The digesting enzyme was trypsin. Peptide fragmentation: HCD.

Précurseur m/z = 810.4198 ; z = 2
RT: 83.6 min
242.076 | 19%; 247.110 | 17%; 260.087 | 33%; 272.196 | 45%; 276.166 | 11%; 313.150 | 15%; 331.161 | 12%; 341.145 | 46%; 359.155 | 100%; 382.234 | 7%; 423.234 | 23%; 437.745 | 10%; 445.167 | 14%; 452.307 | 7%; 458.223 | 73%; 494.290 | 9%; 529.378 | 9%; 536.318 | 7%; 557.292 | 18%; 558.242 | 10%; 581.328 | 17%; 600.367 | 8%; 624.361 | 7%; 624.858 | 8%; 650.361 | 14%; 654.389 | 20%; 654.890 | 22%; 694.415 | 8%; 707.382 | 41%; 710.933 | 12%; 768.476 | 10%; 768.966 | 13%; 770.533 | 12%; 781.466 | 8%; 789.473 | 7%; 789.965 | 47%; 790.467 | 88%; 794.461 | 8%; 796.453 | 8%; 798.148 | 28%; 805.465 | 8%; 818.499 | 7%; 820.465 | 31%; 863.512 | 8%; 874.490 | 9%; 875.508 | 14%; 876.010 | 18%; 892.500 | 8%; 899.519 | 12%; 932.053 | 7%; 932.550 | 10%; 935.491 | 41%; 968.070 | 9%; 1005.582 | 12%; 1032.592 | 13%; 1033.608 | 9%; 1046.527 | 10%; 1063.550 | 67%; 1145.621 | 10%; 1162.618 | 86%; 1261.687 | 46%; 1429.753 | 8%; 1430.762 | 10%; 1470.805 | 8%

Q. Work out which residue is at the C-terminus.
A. R (arginine).

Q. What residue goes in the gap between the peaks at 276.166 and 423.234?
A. Subtraction gives 147.068, which matches the residue mass of phenylalanine (F) (147.068).

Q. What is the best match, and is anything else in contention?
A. (+43.01)-DTVVVQDLGNIFTR (prob. 99%)

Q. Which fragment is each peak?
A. 242.076: b2-H2O+ | 260.087: b2+ | 276.166: y2+ | 331.161: a3+ | 341.145: b3-H2O+ | 359.155: b3+ | 423.234: y3+ | 458.223: b4+ | 536.318: y4+ | 557.292: b5+ | 650.361: y5+ | 707.382: y6+ | 820.465: y7+ | 935.491: y8+ | 1046.527: y9-NH3+ | 1063.550: y9+ | 1162.618: y10+ | 1261.687: y11+

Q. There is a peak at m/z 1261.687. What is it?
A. m/z 1261.687: y11+, the last 11 residues (VVQDLGNIFTR), charge 1+.

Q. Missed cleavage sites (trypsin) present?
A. None.

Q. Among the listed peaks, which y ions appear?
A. y2, y3, y4, y5, y6, y7, y8, y9, y10 and y11.